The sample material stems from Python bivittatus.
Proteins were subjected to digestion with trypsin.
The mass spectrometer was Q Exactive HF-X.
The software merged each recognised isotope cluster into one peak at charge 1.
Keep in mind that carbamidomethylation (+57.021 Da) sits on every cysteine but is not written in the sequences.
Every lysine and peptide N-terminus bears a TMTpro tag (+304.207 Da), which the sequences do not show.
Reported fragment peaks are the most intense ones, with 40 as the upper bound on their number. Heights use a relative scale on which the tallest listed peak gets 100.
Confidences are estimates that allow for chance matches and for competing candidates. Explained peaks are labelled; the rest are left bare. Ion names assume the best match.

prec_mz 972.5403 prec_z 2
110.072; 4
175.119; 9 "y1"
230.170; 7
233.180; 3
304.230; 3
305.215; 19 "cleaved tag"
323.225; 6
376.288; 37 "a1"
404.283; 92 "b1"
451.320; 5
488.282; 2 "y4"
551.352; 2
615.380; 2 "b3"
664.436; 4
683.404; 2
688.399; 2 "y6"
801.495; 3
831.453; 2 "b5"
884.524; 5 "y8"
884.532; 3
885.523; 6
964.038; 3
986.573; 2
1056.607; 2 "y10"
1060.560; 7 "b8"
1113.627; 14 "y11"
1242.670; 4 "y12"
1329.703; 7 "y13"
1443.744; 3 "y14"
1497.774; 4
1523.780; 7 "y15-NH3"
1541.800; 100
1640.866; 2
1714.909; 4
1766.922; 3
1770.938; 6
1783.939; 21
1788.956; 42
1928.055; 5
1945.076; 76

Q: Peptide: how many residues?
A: Number of residues: 16.

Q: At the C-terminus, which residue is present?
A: R (arginine).

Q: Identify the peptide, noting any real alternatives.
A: VPNSEGATPVSLALER
Confidence in the match: 99%

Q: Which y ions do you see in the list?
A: y1, y4, y6, y8, y10, y11, y12, y13 and y14.

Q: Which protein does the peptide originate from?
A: A-kinase anchor protein 13 isoform X1 (AKAP13, A0A9F5IUF1), residues 240 to 255.

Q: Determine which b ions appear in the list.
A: b1, b3, b5 and b8.

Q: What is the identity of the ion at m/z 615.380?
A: mz=615.380; ion=b3; description=the first 3 residues (VPN), charge 1+